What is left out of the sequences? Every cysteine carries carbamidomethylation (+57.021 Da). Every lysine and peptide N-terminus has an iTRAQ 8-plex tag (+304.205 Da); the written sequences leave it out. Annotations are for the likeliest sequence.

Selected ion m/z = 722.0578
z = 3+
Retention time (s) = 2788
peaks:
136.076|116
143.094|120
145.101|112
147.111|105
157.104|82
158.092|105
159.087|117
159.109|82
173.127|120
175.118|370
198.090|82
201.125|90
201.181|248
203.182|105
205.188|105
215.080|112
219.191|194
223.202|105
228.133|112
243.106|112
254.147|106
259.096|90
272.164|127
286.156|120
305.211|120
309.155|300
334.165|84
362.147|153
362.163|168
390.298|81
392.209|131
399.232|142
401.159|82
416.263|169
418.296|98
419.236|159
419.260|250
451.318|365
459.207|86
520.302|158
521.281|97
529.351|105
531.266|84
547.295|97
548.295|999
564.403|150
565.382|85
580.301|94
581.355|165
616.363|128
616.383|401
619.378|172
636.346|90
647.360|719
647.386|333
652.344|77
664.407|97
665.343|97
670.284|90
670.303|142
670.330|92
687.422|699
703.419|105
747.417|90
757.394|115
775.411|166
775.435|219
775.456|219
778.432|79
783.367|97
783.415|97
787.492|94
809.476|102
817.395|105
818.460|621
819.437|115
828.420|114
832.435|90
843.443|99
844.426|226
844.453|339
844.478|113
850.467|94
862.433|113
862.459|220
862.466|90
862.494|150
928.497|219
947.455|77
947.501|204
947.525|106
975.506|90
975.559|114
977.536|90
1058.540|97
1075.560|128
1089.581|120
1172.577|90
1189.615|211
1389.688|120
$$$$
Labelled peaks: y1 at 175.118; y3 at 416.263; y4 at 529.351; y5 at 616.383; y6 at 687.422; y7 at 818.460; y8 at 947.501; y9 at 1075.560; y10 at 1189.615; y12 at 1389.688; b1 at 419.260; b2 at 548.295; b3 at 647.360; b4 at 775.435; b5 at 862.459; b6 at 975.559; b7 at 1089.581; y1-NH3 at 158.092; y2-NH3 at 286.156; y3-NH3 at 399.232; y9-NH3 at 1058.540; y10-NH3 at 1172.577; b2-NH3 at 531.266; b5-H2O at 844.453; a2 at 520.302; a3 at 619.378; SL internal at 201.125; VQ internal at 228.133; ASL internal at 272.164
Plausible peptides: {"NEVQSLNQEMASLLQR": "99%"}
Elemental formula: C83[13C]7H154N27[15N]O31S
Explained intensity: 45%
Source protein: Golgin subfamily A member 5 (GOLGA5, A0ABI7XKZ9)
Taxon: Felis catus
Precursor neutral mass: 2163.152 Da

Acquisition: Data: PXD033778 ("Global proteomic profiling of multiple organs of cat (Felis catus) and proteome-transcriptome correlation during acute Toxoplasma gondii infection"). The sample is from Felis catus. Sample details: time: 7 days post-infection. The enzyme used for digestion was trypsin. Data acquired on TripleTOF 5600.